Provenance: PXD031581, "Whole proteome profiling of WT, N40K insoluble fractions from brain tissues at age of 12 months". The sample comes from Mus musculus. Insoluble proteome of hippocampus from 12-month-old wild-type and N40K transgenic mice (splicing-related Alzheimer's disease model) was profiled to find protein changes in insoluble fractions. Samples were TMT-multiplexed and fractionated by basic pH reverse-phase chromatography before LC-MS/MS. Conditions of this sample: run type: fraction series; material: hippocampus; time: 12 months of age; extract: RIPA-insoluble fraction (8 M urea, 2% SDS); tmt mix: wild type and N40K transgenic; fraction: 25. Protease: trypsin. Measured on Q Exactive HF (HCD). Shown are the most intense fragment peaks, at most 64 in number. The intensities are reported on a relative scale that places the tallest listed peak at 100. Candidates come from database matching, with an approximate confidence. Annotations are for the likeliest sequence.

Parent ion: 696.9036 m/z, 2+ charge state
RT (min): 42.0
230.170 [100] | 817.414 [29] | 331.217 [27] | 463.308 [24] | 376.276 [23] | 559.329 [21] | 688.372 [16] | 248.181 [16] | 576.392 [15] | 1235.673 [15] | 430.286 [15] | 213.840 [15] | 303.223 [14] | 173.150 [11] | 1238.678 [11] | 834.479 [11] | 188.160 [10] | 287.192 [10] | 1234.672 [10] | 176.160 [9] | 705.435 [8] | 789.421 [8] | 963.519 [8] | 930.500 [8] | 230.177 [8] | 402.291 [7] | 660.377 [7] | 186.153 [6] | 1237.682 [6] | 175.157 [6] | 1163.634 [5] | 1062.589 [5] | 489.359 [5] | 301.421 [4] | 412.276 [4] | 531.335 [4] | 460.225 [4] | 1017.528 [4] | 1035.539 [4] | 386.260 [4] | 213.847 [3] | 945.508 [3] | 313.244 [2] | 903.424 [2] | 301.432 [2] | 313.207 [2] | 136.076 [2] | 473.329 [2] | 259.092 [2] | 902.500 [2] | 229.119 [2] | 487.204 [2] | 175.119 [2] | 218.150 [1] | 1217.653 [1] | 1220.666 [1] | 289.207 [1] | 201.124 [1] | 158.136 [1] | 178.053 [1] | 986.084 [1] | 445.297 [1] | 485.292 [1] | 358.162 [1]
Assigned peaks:
376.276,y1+
463.308,y2+
576.392,y3+
705.435,y4+
834.479,y5+
963.519,y6+
1062.589,y7+
331.217,b1+
430.286,b2+
559.329,b3+
688.372,b4+
817.414,b5+
930.500,b6+
1017.528,b7+
445.297,y2-H2O+
945.508,y6-H2O+
412.276,b2-H2O+
303.223,a1+
402.291,a2+
531.335,a3+
660.377,a4+
789.421,a5+
902.500,a6+
201.124,LS internal
229.119,VE internal
259.092,EE internal
358.162,VEE internal
487.204,VEEE internal
230.170,intact tag
Top hit: [+229.1629]-TVEEELSK[+229.1629]
Assignment confidence: 0.99
Close rivals: n/a
Modified residues: a TMT 6/10/11-plex tag on the N-terminus and a TMT 6/10/11-plex tag on K8
Molecular formula: C55[13C]8H107N11[15N]2O21
Mass error: +0.9 ppm
Intensity explained: 67%
Cleavages seen: 7 of 7
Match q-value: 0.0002
Organism: Mus musculus
Measured neutral mass: 1391.793 Da